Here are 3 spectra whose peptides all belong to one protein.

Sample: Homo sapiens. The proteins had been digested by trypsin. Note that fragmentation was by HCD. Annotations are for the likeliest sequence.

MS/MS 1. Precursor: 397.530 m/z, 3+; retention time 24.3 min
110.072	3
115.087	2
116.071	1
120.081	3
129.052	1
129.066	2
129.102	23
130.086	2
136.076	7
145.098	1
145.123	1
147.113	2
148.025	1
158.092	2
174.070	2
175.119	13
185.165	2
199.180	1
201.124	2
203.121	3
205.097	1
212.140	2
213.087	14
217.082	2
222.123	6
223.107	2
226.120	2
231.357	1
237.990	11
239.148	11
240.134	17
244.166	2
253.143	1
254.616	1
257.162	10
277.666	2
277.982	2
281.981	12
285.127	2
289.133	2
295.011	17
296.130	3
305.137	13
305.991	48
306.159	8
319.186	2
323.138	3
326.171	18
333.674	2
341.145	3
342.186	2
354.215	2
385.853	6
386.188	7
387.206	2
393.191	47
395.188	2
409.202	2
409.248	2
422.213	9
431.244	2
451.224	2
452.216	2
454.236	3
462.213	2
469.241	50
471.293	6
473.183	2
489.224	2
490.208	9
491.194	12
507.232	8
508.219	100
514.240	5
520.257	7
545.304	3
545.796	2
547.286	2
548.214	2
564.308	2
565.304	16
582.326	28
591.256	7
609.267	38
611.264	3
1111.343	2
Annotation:
y1+ +R	175.119
y2+ +M	306.159
y3+ +S	393.191
y4+ +N(deam)	508.219
y4++	254.616
y5+ +T	609.267
y5++	305.137
b2+ +KQ	257.162
b3+ +P	354.215
b4+ +D	469.241
b5+ +I	582.326
b6++ +T	342.186
y1-NH3+	158.092
y2-NH3+	289.133
y4-H2O+	490.208
y4-NH3+	491.194
y5-H2O+	591.256
y5-H2O++	296.130
b2-H2O+	239.148
b2-NH3+	240.134
b2-H2O++	120.081
b4-NH3+	452.216
b4-H2O++	226.120
b5-NH3+	565.304
b6-NH3++	333.674
internal PD	213.087
internal TN(deam)	217.082
internal PDI	326.171
internal QPD	341.145
Sequences that fit:
- KQPDITN(deam)SMR	99%

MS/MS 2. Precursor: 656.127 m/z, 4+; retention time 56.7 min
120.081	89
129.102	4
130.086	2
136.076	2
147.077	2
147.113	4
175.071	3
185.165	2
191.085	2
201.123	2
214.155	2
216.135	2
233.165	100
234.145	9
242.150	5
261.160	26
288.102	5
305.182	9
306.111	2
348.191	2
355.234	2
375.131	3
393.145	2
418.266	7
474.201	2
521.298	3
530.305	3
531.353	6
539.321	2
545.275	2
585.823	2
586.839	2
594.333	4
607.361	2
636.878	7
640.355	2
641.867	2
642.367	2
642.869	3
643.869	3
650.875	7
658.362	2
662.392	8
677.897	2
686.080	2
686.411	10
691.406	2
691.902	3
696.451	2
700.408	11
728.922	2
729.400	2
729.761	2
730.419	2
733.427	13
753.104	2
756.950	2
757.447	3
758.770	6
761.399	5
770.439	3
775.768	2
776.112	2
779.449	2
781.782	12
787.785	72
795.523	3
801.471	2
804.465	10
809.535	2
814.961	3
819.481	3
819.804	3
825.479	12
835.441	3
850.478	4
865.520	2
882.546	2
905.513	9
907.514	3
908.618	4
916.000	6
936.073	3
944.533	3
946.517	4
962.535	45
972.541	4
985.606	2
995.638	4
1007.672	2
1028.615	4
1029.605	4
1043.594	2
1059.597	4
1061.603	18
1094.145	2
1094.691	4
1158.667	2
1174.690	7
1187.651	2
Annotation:
y1+ +K	147.113
y2+ +S	234.145
y3+ +A	305.182
y4+ +L	418.266
y5+ +L	531.353
y6+ +M	662.392
y7+ +A	733.427
y8+ +A	804.465
y9+ +T	905.513
y10+ +G	962.535
y11+ +V	1061.603
y12+ +L	1174.690
y20++	1028.615
y20+++	686.080
y21++ +M	1094.145
y21+++	729.761
y22+++ +S	758.770
y23+++ +S	787.785
y24+++ +L	825.479
b2+ +FL	261.160
b3+ +S	348.191
y1-H2O+	129.102
y1-NH3+	130.086
y2-H2O+	216.135
y4-NH3++	201.123
y10-H2O+	944.533
y11-H2O+	1043.594
y13-H2O++	642.869
b16-NH3++	850.478
a2+	233.165
internal SS-CO	147.077
internal SS	175.071
internal LQ-CO	214.155
internal LQ	242.150
internal SSM-H2O	288.102
internal SSM	306.111
internal LQL	355.234
internal SSMS	393.145
imm(F)	120.081
Sequences that fit:
- FLSSMSVLRGKLQLVGTAAMLLASK	99%

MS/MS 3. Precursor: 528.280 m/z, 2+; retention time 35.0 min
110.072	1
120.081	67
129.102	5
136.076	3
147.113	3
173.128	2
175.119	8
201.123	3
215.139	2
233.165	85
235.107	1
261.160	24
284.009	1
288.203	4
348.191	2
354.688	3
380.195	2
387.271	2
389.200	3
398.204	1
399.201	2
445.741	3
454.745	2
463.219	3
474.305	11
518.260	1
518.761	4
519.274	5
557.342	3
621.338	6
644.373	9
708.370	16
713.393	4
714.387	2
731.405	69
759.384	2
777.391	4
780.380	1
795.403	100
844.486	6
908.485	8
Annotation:
y1+ +R	175.119
y2+ +L	288.203
y3+ +V	387.271
y4+ +S	474.305
y5+ +M(ox)	621.338
y6+ +S	708.370
y6++	354.688
y7+ +S	795.403
y7++	398.204
y8+ +L	908.485
y8++	454.745
b2+ +FL	261.160
b3+ +S	348.191
y5-CH4SO+	557.342
y6-CH4SO+	644.373
y7-CH4SO+	731.405
y7-H2O+	777.391
y7-H2O++	389.200
y8-CH4SO+	844.486
y8-H2O++	445.741
b5-CH4SO+	518.260
a2+	233.165
parent-H2O++	519.274
internal LS-CO	173.128
internal LS	201.123
imm(F)	120.081
Sequences that fit:
- FLSSM(ox)SVLR	99%

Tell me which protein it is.
Cyclin-A2 (CCNA2, P20248).

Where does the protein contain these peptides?
KQPDITNSMR (202-211), FLSSMSVLR (242-250), FLSSMSVLRGKLQLVGTAAMLLASK (242-266).

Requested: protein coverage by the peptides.
They account for 35 of the protein's 432 residues (8%).